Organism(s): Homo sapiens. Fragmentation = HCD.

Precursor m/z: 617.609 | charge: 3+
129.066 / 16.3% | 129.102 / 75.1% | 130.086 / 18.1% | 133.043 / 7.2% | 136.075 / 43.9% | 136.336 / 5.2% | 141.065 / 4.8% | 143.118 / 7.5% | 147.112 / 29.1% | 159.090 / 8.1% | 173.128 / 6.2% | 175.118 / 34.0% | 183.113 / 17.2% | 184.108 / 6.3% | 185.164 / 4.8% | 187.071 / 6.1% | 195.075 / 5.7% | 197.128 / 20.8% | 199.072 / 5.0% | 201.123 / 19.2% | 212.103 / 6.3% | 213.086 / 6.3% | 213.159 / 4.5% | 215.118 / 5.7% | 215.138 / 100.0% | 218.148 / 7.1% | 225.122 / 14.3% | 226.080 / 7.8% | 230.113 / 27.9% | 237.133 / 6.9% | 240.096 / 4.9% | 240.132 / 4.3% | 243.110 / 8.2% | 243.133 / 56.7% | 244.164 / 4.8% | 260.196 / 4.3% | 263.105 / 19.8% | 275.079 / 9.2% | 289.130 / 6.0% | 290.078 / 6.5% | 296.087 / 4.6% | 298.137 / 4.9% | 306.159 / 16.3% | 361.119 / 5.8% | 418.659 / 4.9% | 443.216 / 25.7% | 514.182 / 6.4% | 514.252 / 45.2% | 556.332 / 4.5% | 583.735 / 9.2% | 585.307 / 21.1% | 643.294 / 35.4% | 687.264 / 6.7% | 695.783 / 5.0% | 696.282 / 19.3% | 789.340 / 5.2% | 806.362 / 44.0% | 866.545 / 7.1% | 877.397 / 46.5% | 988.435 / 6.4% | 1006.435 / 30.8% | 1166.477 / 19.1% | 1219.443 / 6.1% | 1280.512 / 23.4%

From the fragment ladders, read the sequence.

Converting the precursor at m/z 617.609 (3+) to neutral mass gives 1849.805 Da.

y series, C-terminal end first, starting from the mass of water plus a proton (19.018):
y1 175.118: +156.100 = R
y2 306.159: +131.041 = M
y3 443.216: +137.057 = H
y4 514.252: +71.036 = A
y5 643.294: +129.042 = E
y6 806.362: +163.068 = Y
y7 877.397: +71.035 = A
y8 1006.435: +129.038 = E
y9 1166.477: +160.042 = C(+57.02)
y10 1280.512: +114.035 = N
Last y ion to whole peptide (MH+): 570.30 = a stretch that the mass alone does not identify

These singly charged ions give only part of the sequence: (570.30 Da)NC(cam)EAYEAHMR.

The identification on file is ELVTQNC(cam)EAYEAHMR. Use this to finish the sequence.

The gap of 570.30 is ELVTQ, calculated 570.301.
Calculated mass 1849.809 Da; observed 1849.805 Da.

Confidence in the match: confident
Assignments:
a(2)	215.138
b(2)	243.133
y(7)	877.397
y(4)	514.252
y(6)	806.362
immonium Y	136.075
y(5)	643.294
y(1)	175.118
y(8)	1006.435
int(TQ)	230.113
y(3)	443.216
y(10)	1280.512
y(11)-NH3(2+)	696.282
int(VT)	201.123
y(9)	1166.477
int(VT-H2O)	183.113
y(2)	306.159
b(2)-H2O	225.122
int(NC(cam))	275.079
y(9)(2+)	583.735
int(QN)	243.110
immonium C(cam)	133.043
int(C(cam)E)	290.078
y(8)-H2O	988.435
int(TQ-H2O)	212.103
int(VT-CO)	173.128
y(2)-NH3	289.130
int(C(cam)EA)	361.119
y(6)-NH3	789.340
y(11)-H2O(2+)	695.783
int(LV-CO)	185.164
int(LV)	213.159